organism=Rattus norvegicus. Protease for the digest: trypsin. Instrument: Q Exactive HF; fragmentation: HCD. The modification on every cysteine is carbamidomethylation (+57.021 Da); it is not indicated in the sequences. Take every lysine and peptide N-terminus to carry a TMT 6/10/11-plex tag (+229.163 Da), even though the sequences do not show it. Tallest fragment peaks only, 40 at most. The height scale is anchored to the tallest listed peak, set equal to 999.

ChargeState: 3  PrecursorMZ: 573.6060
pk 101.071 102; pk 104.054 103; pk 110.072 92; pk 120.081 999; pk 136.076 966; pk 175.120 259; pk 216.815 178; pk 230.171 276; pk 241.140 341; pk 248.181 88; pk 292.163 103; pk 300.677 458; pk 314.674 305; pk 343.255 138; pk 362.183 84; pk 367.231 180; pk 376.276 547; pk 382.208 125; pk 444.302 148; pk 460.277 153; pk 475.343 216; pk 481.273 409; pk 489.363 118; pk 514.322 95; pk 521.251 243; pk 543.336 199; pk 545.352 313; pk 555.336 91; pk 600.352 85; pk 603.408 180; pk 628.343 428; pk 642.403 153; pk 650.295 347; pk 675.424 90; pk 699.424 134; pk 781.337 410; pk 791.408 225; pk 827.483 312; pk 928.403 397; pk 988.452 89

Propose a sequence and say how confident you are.
1. HNFYFMEMNTR (0.99)

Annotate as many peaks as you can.
immonium M at 104.054 | immonium H at 110.072 | immonium F at 120.081 | immonium Y at 136.076 | y1 at 175.120 | intact tag at 230.171 | b2^2 at 241.140 | b3^2 at 314.674 | b1 at 367.231 | b2 at 481.273 | y4 at 521.251 | a3 at 600.352 | b3 at 628.343 | y5 at 650.295 | y6 at 781.337 | b4 at 791.408 | y7 at 928.403

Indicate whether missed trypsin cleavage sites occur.
No site was missed.

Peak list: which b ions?
b1, b2, b3 and b4.

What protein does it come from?
Methylcrotonoyl-CoA carboxylase subunit alpha, mitochondrial (Mccc1, Q5I0C3), residues 325 to 335.